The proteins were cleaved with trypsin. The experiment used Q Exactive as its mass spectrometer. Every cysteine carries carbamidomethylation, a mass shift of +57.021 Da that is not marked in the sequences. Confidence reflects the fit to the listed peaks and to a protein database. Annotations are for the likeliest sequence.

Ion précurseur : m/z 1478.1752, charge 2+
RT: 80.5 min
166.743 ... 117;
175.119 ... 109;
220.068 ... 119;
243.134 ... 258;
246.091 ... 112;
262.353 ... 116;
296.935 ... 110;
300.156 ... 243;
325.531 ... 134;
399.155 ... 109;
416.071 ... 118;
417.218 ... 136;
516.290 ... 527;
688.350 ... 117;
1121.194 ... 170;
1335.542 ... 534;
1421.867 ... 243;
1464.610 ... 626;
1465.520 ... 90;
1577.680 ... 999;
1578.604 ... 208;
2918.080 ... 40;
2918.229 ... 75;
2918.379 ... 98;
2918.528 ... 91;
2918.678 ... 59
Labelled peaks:
175.12 y1+ +R
417.22 y3+ +NQ
516.29 y4+ +V
688.35 y6+ +GD
1335.54 y12+
1464.61 y13+ +E
1577.68 y14+ +I
243.13 b2+ +LE
300.16 b3+ +G
246.09 internal NM
First choice: LEGINMSEVEYIIECSEEAAGDVNQR [fairly confident, 90%]
Chemical formula: C122H195N33O48S2; Calculated mass: 2954.3274 Da; Protein match: Glycine reductase complex protein GrdC (grdC, S6A7X5); Location: 206-231; Measured neutral mass: 2954.336 Da